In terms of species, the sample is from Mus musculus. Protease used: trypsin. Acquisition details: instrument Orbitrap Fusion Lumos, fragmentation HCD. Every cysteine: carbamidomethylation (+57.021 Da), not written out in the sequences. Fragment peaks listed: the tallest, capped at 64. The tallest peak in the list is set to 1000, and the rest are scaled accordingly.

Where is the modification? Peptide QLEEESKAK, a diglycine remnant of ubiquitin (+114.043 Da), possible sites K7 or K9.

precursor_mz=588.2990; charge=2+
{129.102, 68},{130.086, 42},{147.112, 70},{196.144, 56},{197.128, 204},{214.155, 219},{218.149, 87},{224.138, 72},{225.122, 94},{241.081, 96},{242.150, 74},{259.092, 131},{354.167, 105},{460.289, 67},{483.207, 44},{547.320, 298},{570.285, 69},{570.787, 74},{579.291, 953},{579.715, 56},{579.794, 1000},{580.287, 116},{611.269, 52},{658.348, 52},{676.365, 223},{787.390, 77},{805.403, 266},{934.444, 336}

K7 accounts for y1 at 147.112 and y2 at 218.149, which K9 cannot do. The modification is placed on K7, which gives QLEEESK(gg)AK.

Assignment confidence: 0.99
Peak annotations: y1 = 147.112 | y2 = 218.149 | y3 = 460.289 | y4 = 547.320 | y5 = 676.365 | y6 = 805.403 | y7 = 934.444 | b2 = 242.150 | y1-H2O = 129.102 | y1-NH3 = 130.086 | y5-H2O = 658.348 | y6-H2O = 787.390 | b2-H2O = 224.138 | b2-NH3 = 225.122 | b3-NH3 = 354.167 | b4-NH3 = 483.207 | b5-H2O = 611.269 | a2 = 214.155 | p-H2O^2+ = 579.291 | int EE-H2O = 241.081 | int EE = 259.092 | p-H2O^2+ 13C = 579.794